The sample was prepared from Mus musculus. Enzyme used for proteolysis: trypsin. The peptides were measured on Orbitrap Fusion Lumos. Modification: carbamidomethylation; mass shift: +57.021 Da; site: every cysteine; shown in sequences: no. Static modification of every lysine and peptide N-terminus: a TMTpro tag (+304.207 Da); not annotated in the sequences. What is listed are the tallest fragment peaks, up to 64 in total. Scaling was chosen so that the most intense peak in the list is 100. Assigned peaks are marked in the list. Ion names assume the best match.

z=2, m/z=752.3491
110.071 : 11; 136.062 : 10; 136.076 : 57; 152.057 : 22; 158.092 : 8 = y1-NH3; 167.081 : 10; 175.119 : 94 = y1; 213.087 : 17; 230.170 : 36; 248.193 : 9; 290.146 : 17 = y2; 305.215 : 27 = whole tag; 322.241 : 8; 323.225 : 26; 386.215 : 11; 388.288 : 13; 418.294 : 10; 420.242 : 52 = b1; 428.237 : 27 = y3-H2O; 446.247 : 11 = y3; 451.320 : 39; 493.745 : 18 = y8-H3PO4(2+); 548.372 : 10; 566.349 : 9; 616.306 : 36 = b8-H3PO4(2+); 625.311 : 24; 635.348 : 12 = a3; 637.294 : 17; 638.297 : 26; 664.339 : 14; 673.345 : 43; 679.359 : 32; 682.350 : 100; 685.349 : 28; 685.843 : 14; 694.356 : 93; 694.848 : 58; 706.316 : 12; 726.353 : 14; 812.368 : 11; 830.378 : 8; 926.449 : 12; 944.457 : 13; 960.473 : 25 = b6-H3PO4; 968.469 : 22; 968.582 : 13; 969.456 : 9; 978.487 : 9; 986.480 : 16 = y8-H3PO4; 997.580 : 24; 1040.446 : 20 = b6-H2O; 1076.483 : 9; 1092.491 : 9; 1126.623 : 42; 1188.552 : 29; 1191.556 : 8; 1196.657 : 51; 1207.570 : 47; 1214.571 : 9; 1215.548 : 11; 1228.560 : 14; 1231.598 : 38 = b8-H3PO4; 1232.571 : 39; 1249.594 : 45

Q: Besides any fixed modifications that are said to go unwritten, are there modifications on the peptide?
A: Yes. Reportable: phosphorylation on S4.

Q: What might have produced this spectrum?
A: DGWS[Phospho]LDRDR, 99%

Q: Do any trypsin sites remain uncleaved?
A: The chain stayed uncut after R7, which makes 1.